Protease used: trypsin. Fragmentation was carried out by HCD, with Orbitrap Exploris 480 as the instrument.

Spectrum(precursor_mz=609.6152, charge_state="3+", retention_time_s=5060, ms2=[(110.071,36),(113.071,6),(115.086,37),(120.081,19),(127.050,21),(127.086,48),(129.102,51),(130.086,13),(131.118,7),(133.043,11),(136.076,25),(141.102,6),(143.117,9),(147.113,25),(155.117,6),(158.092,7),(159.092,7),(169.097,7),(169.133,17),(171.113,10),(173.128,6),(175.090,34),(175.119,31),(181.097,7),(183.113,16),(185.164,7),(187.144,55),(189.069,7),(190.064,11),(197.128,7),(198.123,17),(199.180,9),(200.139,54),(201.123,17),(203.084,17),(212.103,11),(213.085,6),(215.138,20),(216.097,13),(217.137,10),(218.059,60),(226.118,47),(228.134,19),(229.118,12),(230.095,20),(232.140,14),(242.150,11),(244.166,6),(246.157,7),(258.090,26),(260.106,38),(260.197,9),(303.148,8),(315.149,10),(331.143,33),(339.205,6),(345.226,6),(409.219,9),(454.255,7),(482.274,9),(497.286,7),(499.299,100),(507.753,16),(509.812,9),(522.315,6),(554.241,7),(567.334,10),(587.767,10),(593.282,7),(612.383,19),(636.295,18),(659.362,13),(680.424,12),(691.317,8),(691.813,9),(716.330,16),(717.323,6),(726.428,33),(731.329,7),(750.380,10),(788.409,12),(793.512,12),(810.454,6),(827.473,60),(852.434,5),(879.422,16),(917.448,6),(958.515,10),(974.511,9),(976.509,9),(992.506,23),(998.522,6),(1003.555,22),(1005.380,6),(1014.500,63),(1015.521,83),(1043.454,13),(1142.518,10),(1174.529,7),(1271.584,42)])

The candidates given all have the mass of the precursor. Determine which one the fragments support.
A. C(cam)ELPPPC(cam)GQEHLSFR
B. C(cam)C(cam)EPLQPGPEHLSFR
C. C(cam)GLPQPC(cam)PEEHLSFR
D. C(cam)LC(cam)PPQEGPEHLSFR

Candidate C, C(cam)GLPQPC(cam)PEEHLSFR. b and y ions matched: 4 for A, 4 for B, 13 for C and 4 for D.

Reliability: firm
Peak labels: 110.071 imm H, 120.081 imm F, 133.043 a1, 158.092 y1-NH3, 175.119 y1, 190.064 a2, 218.059 b2, 303.148 a3, 331.143 b3, 339.205 int(LPQ), 409.219 y3, 507.753 y8 2+, 587.767 y9 2+, 636.295 y10 2+, 659.362 y5, 691.317 y11-H2O 2+, 691.813 y11-NH3 2+, 788.409 y6, 917.448 y7, 1014.500 y8, 1174.529 y9, 1271.584 y10